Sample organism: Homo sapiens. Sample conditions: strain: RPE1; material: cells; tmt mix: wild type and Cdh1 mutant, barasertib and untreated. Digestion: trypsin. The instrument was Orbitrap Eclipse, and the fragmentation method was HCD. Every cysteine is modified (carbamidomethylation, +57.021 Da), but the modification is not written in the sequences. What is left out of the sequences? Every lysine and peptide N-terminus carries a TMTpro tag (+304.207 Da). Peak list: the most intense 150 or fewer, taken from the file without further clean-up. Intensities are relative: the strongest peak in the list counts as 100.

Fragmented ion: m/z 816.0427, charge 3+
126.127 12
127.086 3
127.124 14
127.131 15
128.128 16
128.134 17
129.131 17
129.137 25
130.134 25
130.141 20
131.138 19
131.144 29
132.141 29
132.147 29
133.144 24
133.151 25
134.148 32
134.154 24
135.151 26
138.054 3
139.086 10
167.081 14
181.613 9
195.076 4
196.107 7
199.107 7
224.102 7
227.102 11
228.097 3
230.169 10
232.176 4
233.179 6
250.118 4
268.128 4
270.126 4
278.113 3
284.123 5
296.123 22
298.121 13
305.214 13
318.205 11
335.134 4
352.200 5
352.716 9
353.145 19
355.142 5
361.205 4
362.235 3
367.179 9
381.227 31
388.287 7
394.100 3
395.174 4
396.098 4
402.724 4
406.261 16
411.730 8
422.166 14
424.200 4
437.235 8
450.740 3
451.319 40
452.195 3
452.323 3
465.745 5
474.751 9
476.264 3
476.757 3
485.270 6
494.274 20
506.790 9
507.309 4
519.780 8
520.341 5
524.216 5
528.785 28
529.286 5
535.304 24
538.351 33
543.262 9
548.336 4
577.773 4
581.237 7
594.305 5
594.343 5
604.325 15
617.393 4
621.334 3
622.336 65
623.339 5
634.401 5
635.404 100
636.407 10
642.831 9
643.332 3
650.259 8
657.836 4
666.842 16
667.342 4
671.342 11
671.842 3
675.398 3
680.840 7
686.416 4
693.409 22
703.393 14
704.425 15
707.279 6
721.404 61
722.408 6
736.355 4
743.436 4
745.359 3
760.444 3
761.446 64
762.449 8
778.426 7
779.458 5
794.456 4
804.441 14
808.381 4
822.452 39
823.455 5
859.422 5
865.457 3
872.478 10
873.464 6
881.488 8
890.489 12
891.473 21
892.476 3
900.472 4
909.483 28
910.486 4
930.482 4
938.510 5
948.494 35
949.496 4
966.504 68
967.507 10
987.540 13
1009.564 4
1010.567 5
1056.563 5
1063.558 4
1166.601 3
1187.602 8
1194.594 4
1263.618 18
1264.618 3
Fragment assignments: {"451.319": "y1", "538.351": "y2", "635.404": "y3", "318.205": "y3++", "859.422": "y5", "543.262": "y7++", "406.261": "b1", "535.304": "b2", "622.336": "b3", "721.404": "b4", "822.452": "b5", "909.483": "b6", "966.504": "b7", "1063.558": "b8", "1194.594": "b9", "520.341": "y2-H2O", "617.393": "y3-H2O", "704.425": "y4-H3PO4", "352.716": "y4-H3PO4++", "761.446": "y5-H3PO4", "381.227": "y5-H3PO4++", "890.489": "y6-H3PO4", "987.540": "y7-H3PO4", "494.274": "y7-H3PO4++", "577.773": "y8-H3PO4++", "604.325": "b3-H2O", "703.393": "b4-H2O", "804.441": "b5-H2O", "891.473": "b6-H2O", "948.494": "b7-H2O", "1263.618": "b10-H3PO4", "507.309": "a2", "594.343": "a3", "693.409": "a4", "794.456": "a5", "881.488": "a6", "938.510": "a7", "1166.601": "a9", "199.107": "PE-CO internal", "227.102": "PE internal", "284.123": "PEG internal", "394.100": "S[Phospho]PE internal", "396.098": "PMS[Phospho] internal", "305.214": "whole tag", "126.127": "tag reporter", "127.124": "tag reporter", "127.131": "tag reporter", "128.128": "tag reporter", "128.134": "tag reporter", "129.131": "tag reporter", "129.137": "tag reporter", "130.134": "tag reporter", "130.141": "tag reporter", "131.138": "tag reporter", "131.144": "tag reporter", "132.141": "tag reporter", "132.147": "tag reporter", "133.144": "tag reporter", "133.151": "tag reporter", "134.148": "tag reporter", "134.154": "tag reporter", "135.151": "tag reporter", "452.323": "y1 13C", "623.339": "b3 13C", "636.407": "y3 13C", "722.408": "b4 13C", "762.449": "y5-H3PO4 13C", "823.455": "b5 13C", "892.476": "b6-H2O 13C", "910.486": "b6 13C", "949.496": "b7-H2O 13C", "967.507": "b7 13C", "1264.618": "b10-H3PO4 13C"}
Potential peptides:
- TESVTSGPMS[Phospho]PEGS[Phospho]PSK, probability 99%
Modified residues: phosphorylation on S10 and phosphorylation on S14
Molecular formula: C84[13C]14H164N20[15N]4O41P2S
Monoisotopic mass: 2445.1033 Da
Precursor error: +1.2 ppm
Protein: Beta-adducin (ADD2, P35612)
Species: Homo sapiens
Observed mass: 2445.106 Da
Order not shown by the fragments: P11-E12, G13-S14